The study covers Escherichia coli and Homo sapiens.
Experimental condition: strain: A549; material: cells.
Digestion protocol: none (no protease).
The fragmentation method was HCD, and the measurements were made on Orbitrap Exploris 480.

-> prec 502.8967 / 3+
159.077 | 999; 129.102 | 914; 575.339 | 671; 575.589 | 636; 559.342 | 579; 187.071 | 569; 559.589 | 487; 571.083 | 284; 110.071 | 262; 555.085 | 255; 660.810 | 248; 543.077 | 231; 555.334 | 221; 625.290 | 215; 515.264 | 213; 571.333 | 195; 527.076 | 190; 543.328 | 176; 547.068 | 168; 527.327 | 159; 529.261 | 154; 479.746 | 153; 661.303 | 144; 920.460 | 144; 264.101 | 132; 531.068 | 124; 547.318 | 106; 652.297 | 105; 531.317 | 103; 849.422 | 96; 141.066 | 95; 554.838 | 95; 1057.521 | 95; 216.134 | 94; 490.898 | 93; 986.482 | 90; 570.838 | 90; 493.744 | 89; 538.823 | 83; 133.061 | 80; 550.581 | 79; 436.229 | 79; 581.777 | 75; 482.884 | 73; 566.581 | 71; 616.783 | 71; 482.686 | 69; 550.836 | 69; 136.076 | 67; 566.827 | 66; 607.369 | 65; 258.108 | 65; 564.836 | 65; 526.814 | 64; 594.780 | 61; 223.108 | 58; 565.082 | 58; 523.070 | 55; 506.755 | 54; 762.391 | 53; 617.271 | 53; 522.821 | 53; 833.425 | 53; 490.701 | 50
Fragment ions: [(133.061, "y1 +N"), (264.101, "y2 +M"), (581.777, "y9(2+)"), (625.290, "y10(2+) +S"), (660.810, "y11(2+) +A"), (187.071, "b2 +DA"), (258.108, "b3 +A"), (616.783, "y10-17(2+)"), (652.297, "y11-17(2+)"), (159.077, "a2"), (110.071, "immonium H"), (136.076, "immonium Y")]
ID: DAASYQRLNSHMN
Confidence: very likely
Modified residues: none
Elemental formula: C61H95N21O22S
Calculated monoisotopic mass: 1505.6681 Da
Mass error: +0.1 ppm
Matched intensity: 25%
Protein: Glucose-6-phosphate 1-dehydrogenase (G6PD, P11413)
Organism: Homo sapiens
Observed mass: 1505.668 Da
Residues whose order the peaks leave open: D1-A2, Y5-H11